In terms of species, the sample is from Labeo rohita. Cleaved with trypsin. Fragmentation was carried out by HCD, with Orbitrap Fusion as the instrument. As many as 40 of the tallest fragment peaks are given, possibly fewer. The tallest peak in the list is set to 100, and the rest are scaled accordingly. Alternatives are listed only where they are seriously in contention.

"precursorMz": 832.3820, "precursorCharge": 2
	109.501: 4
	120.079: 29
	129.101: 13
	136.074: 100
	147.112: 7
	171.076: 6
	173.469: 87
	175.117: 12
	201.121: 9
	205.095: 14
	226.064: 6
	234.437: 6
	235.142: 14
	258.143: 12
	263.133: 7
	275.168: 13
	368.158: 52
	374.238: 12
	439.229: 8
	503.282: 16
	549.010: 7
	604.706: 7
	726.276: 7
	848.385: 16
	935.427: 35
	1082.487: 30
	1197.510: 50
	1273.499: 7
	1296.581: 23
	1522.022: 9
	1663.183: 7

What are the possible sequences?
FGYVDFSSEEEVQK
Estimated probability: 99%

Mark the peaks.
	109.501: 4 ?
	120.079: 29 immonium F
	129.101: 13 y1-H2O
	136.074: 100 immonium Y
	147.112: 7 y1
	171.076: 6 ?
	173.469: 87 ?
	175.117: 12 ?
	201.121: 9 ?
	205.095: 14 b2
	226.064: 6 ?
	234.437: 6 ?
	235.142: 14 ?
	258.143: 12 y2-NH3
	263.133: 7 ?
	275.168: 13 y2
	368.158: 52 b3
	374.238: 12 y3
	439.229: 8 ?
	503.282: 16 y4
	549.010: 7 ?
	604.706: 7 ?
	726.276: 7 ?
	848.385: 16 y7
	935.427: 35 y8
	1082.487: 30 y9
	1197.510: 50 y10
	1273.499: 7 ?
	1296.581: 23 y11
	1522.022: 9 ?
	1663.183: 7 ?